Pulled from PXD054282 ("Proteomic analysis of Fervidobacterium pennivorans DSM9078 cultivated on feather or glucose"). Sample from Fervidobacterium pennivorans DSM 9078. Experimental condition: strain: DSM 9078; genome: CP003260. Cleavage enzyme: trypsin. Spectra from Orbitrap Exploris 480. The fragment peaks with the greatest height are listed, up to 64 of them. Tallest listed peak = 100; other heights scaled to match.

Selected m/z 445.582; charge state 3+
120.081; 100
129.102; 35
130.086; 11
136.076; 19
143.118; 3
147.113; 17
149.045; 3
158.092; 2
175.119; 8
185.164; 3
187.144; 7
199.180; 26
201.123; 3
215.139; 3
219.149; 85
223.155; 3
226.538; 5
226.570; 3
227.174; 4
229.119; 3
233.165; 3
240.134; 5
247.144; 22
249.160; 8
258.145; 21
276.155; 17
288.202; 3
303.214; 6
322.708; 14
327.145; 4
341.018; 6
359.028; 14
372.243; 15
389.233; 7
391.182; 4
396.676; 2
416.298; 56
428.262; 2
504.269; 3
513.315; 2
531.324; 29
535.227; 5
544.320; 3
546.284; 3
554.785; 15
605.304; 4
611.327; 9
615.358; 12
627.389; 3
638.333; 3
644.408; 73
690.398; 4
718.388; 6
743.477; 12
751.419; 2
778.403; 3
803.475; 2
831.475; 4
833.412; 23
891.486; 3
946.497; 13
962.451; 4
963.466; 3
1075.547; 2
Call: LIVRDAYLDEK
Estimated probability: 0.99
Formula: C60H99N15O19; Explained intensity: 24%; Bonds covered: 6 of 10; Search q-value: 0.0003; Taxon: Fervidobacterium pennivorans; Order not shown by the fragments: V3-Y7
Ions assigned: 129.102 (y1-H2O), 130.086 (y1-NH3), 136.076 (imm(Y)), 147.113 (y1), 199.180 (a2), 227.174 (b2), 233.165 (b4-NH3^2), 258.145 (y2-H2O), 276.155 (y2), 391.182 (y3), 504.269 (y4), 554.785 (y9^2), 611.327 (y10^2), 803.475 (a7), 831.475 (b7)